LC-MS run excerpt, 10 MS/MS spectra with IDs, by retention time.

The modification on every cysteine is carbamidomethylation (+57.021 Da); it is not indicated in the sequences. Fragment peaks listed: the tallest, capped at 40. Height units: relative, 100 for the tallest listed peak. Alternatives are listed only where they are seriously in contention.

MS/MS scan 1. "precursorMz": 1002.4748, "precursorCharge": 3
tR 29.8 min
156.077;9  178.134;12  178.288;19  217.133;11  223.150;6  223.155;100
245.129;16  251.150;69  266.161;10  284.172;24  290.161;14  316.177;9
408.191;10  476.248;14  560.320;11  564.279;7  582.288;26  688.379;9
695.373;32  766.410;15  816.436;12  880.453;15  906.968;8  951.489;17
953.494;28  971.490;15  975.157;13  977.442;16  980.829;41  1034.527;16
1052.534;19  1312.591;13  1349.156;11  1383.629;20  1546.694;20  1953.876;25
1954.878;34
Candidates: {"HITTEIANATPFYYAEDDHQQYLHK": "99%"}
Elemental formula: C136H193N35O43; Calculated monoisotopic mass: 3004.3992 Da; Intensity explained: 79%; Residues the ladder does not order: H1-I2, T3-E5, P11-Y13, E16-D18, Y22-L23, H24-K25
Assigned peaks: 217.133 -> int(PF-CO); 223.155 -> a2; 245.129 -> int(PF); 251.150 -> b2; 266.161 -> y2-H2O; 284.172 -> y2; 408.191 -> int(PFY); 476.248 -> b9++; 560.320 -> y4; 564.279 -> b5-H2O; 582.288 -> b5; 688.379 -> y5; 695.373 -> b6; 766.410 -> b7; 816.436 -> y6; 880.453 -> b8; 951.489 -> b9; 953.494 -> y7; 977.442 -> y15++; 1034.527 -> b10-H2O; 1052.534 -> b10; 1312.591 -> y10; 1383.629 -> y11; 1546.694 -> y12; 1953.876 -> y15; 1954.878 -> y15 isotope

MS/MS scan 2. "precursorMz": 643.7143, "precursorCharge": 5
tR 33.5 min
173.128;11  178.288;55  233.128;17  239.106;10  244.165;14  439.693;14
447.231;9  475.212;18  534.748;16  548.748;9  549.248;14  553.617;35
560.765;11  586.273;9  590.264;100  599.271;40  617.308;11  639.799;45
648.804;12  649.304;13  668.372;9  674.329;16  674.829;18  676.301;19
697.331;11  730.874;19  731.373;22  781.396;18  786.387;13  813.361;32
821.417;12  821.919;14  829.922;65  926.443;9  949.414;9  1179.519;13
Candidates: {"ERYHYEAFTVPYPTLNLGHIHGGDASNR": "99%"}
Elemental formula: C144H208N42O43; Calculated monoisotopic mass: 3213.5380 Da; Intensity explained: 76%; Residues the ladder does not order: E1-H4, Y5-E6, G18-H19, G22-D24, A25-R28
Assigned peaks: 439.693 -> b6++; 447.231 -> y4; 475.212 -> b7++; 548.748 -> b8++; 553.617 -> y16+++; 560.765 -> y11++; 586.273 -> b4; 590.264 -> b9-H2O++; 599.271 -> b9++; 617.308 -> y12++; 639.799 -> b10-H2O++; 648.804 -> b10++; 649.304 -> b10++ isotope; 674.329 -> y13++; 674.829 -> y13++ isotope; 676.301 -> y7; 697.331 -> b11++; 730.874 -> y14++; 731.373 -> y14++ isotope; 781.396 -> y15++; 813.361 -> y8; 829.922 -> y16++; 926.443 -> y9; 949.414 -> b7; 1179.519 -> b9-H2O

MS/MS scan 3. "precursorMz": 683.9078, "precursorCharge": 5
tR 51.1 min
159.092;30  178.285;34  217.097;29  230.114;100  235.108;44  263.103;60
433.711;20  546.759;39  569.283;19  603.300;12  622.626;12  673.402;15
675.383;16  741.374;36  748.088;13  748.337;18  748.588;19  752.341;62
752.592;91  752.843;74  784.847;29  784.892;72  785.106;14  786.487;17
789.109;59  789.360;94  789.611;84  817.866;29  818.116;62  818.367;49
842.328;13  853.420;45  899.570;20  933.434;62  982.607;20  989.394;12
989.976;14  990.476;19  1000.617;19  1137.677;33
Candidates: {"FDFPDRDDENWLCHSLYLPESESMTRR": "90%"}
Elemental formula: C148H215N41O49S2; Calculated monoisotopic mass: 3414.5034 Da; Intensity explained: 32%; Residues the ladder does not order: F1-D2, F3-W11, L16-Y17, P19-E20, S21-R27
Assigned peaks: 159.092 -> immonium W; 235.108 -> a2; 263.103 -> b2; 433.711 -> y7++; 546.759 -> y9++; 569.283 -> y14+++; 603.300 -> y10++; 622.626 -> y15+++; 741.374 -> y12++; 784.892 -> y13++; 853.420 -> y14++; 933.434 -> y15++; 989.976 -> y16++; 990.476 -> y16++ isotope

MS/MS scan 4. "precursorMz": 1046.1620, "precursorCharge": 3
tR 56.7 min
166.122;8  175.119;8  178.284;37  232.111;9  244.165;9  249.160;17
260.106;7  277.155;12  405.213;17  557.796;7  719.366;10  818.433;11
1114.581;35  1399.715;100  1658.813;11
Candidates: {"YLQLCAEQNMQVCVPSTPAQVYHMLR": "90%"}
Elemental formula: C135H214N38O40S4; Calculated monoisotopic mass: 3135.4762 Da; Intensity explained: 82%; Residues the ladder does not order: Y1-L2, L4-V12, C13-V14, P15-T17, P18-Q20, Y22-L25
Assigned peaks: 175.119 -> y1; 232.111 -> int(MQ-CO); 249.160 -> a2; 260.106 -> int(MQ); 277.155 -> b2; 405.213 -> b3; 557.796 -> y9++; 719.366 -> y5; 818.433 -> y6; 1114.581 -> y9; 1399.715 -> y12; 1658.813 -> y14

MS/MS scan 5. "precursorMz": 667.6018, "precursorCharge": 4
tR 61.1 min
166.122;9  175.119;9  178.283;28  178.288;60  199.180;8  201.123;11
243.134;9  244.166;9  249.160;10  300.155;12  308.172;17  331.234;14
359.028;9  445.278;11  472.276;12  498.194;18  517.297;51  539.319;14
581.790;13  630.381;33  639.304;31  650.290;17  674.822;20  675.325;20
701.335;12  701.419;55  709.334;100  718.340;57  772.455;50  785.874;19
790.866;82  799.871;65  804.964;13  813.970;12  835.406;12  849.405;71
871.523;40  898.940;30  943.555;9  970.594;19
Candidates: {"ENLRHHFEVDASYVVVAALGELAK": "99%"}
Elemental formula: C120H187N33O36; Calculated monoisotopic mass: 2666.3816 Da; Intensity explained: 73%; Residues the ladder does not order: E1-V9, G20-E21, L22-K24
Assigned peaks: 166.122 -> y3++; 201.123 -> y2-NH3; 243.134 -> int(EL); 300.155 -> int(LGE); 331.234 -> y3; 517.297 -> y5; 581.790 -> b9++; 630.381 -> y6; 639.304 -> b10++; 674.822 -> b11++; 675.325 -> b11++ isotope; 701.419 -> y7; 709.334 -> b12-H2O++; 718.340 -> b12++; 772.455 -> y8; 790.866 -> b13-H2O++; 799.871 -> b13++; 849.405 -> b14++; 871.523 -> y9; 898.940 -> b15++; 970.594 -> y10

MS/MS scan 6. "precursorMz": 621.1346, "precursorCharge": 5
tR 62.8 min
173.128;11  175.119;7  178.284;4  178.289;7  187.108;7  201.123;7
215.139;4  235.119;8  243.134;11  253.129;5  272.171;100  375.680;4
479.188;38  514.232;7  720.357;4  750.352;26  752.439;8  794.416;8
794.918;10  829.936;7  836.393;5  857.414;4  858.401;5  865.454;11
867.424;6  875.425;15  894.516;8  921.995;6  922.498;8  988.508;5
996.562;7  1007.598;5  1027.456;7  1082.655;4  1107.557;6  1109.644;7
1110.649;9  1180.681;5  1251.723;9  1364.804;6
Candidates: {"TVINFDNAIIAAGSRPIQLPFIPHEDPR": "90%"}
Elemental formula: C141H221N39O40; Calculated monoisotopic mass: 3100.6458 Da; Intensity explained: 56%; Residues the ladder does not order: T1-V2, I3-A8, I10-L19, P20-I22, P23-D26
Assigned peaks: 173.128 -> a2; 175.119 -> y1; 201.123 -> b2; 235.119 -> int(PH); 272.171 -> y2; 375.680 -> y6++; 479.188 -> int(PHED); 750.352 -> y6; 857.414 -> b8-H2O; 858.401 -> b8-NH3; 875.425 -> b8; 988.508 -> b9; 1107.557 -> y9

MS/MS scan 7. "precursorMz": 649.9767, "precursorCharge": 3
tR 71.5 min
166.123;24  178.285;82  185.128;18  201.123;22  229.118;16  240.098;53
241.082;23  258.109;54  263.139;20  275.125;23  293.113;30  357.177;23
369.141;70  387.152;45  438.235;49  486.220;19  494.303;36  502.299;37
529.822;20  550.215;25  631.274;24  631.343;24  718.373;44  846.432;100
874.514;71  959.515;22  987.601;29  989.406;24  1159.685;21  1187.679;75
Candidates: {"VADFFM[Oxidation]DFLGASEGLNAK": "90%"}
Elemental formula: C88H130N20O28S; Calculated monoisotopic mass: 1946.9084 Da; Intensity explained: 24%; Residues the ladder does not order: V1-F8, G10-A11, G14-K18
Assigned peaks: 201.123 -> y2-NH3; 502.299 -> y5; 631.343 -> y6; 718.373 -> y7; 846.432 -> y9; 959.515 -> y10; 989.406 -> b8

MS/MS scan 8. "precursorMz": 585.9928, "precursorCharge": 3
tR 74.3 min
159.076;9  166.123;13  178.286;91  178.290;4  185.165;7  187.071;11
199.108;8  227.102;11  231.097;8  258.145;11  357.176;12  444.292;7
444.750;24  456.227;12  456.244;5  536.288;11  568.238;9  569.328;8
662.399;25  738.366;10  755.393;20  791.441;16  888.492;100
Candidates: {"GEVLENLIPEAFAVVR": "90%"}
Elemental formula: C80H130N20O24; Calculated monoisotopic mass: 1754.9567 Da; Intensity explained: 62%; Residues the ladder does not order: G1-E2, V3-L7, A11-F12, A13-R16
Assigned peaks: 159.076 -> a2; 187.071 -> b2; 199.108 -> int(PE-CO); 227.102 -> int(PE); 258.145 -> a3; 357.176 -> int(LEN); 444.292 -> y4; 444.750 -> y8++; 456.244 -> int(VLEN); 662.399 -> y6; 738.366 -> b7-NH3; 755.393 -> b7; 791.441 -> y7; 888.492 -> y8

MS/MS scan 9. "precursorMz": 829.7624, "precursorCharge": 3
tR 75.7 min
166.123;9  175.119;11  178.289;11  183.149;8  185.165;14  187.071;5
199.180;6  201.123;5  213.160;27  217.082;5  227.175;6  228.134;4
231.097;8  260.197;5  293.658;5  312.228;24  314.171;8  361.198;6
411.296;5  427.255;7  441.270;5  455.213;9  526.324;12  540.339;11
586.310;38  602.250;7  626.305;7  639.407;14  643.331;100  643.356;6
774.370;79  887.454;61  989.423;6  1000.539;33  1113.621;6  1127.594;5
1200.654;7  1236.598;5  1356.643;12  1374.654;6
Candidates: {"VLVVDIGGGTTDCSLLLMGPQWR": "99%"}
Elemental formula: C109H179N29O33S2; Calculated monoisotopic mass: 2486.2662 Da; Intensity explained: 84%; Residues the ladder does not order: V1-L2, G7-D12, P20-Q21
Assigned peaks: 175.119 -> y1; 185.165 -> a2; 199.180 -> int(LL-CO); 201.123 -> int(SL); 213.160 -> b2; 217.082 -> int(TD); 227.175 -> int(LL); 228.134 -> int(IGG); 293.658 -> y4++; 312.228 -> b3; 314.171 -> int(VVD); 361.198 -> y2; 411.296 -> b4; 427.255 -> int(LVVD); 526.324 -> b5; 586.310 -> y4; 626.305 -> y5-NH3; 639.407 -> b6; 643.331 -> y5; 774.370 -> y6; 887.454 -> y7; 1000.539 -> y8; 1113.621 -> y9; 1127.594 -> b12; 1200.654 -> y10; 1356.643 -> b14-H2O; 1374.654 -> b14

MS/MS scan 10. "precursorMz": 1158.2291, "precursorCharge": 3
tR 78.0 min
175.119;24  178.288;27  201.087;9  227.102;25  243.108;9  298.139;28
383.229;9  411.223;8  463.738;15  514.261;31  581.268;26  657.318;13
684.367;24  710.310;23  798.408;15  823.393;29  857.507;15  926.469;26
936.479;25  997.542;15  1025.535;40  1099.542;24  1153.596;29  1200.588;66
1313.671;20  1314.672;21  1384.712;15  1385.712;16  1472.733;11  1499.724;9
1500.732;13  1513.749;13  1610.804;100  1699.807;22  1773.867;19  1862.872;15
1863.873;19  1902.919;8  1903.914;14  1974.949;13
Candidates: {"RIEDGINQVQCSVAEYPEAITYLLEQYDR": "99%"}
Elemental formula: C151H234N40O52S; Calculated monoisotopic mass: 3471.6616 Da; Intensity explained: 92%; Residues the ladder does not order: R1-D4, G5-I6, S12-V13, Q26-D28
Assigned peaks: 175.119 -> y1; 201.087 -> int(AE); 227.102 -> int(PE); 243.108 -> int(NQ); 298.139 -> int(PEA); 411.223 -> int(PEAI); 463.738 -> b8++; 514.261 -> b4; 581.268 -> y4; 657.318 -> b11++; 684.367 -> b6; 710.310 -> y5; 798.408 -> b7; 823.393 -> y6; 926.469 -> b8; 936.479 -> y7; 997.542 -> a9; 1025.535 -> b9; 1099.542 -> y8; 1153.596 -> b10; 1200.588 -> y9; 1313.671 -> y10; 1314.672 -> y10 isotope; 1384.712 -> y11; 1385.712 -> y11 isotope; 1499.724 -> b13; 1500.732 -> b13 isotope; 1513.749 -> y12; 1610.804 -> y13; 1699.807 -> b15; 1773.867 -> y14; 1862.872 -> b16; 1863.873 -> b16 isotope; 1902.919 -> y15; 1903.914 -> y15 isotope

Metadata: Origin (species): Escherichia coli. Sample conditions: run type: fraction series; strain: K12; material: affinity pull-down eluate from cell lysate; genotype: SPA-tagged yacL; treatment: anti-FLAG pull-down, bait YacL; extract: sulfo-SDA crosslinked tryptic peptides, peptide size exclusion fraction; fraction: SEC fraction 07. The peptides result from digestion with trypsin. The mass spectrometer was Orbitrap Fusion Lumos.